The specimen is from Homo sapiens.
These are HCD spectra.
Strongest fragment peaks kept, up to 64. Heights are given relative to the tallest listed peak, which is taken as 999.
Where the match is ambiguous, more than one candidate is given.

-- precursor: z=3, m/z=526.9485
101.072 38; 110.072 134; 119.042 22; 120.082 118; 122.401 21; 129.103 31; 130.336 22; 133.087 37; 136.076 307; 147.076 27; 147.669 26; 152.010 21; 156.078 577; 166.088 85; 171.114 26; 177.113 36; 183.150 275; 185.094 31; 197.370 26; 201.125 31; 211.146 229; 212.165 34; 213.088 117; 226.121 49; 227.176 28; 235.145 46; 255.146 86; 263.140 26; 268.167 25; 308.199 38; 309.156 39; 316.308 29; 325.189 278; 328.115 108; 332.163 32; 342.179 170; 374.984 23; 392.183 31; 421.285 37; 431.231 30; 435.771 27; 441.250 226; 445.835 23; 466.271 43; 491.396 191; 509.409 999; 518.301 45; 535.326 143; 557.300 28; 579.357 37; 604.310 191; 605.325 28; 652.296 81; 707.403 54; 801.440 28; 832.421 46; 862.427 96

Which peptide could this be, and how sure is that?
PLPINPDDLYVSVH
Match probability: 0.99

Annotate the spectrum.
110.072 immonium H; 136.076 immonium Y; 156.078 y1; 183.150 a2; 185.094 PD-CO internal; 211.146 b2; 213.088 PD internal; 235.145 YV-CO internal; 255.146 y2; 263.140 YV internal; 308.199 b3; 325.189 PIN internal; 328.115 PDD internal; 342.179 y3; 392.183 DLY internal; 421.285 b4; 441.250 y4; 518.301 b5-NH3; 535.326 b5; 604.310 y5; 652.296 PINPDD internal; 832.421 y7; 862.427 b8

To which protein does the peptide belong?
RNA-binding protein 12 (RBM12, Q9NTZ6), residues 296 to 309.

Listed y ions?
y1, y2, y3, y4, y5 and y7.

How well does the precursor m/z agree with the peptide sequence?
Taking 526.9436 as the calculated m/z, the error equals +9.3 ppm.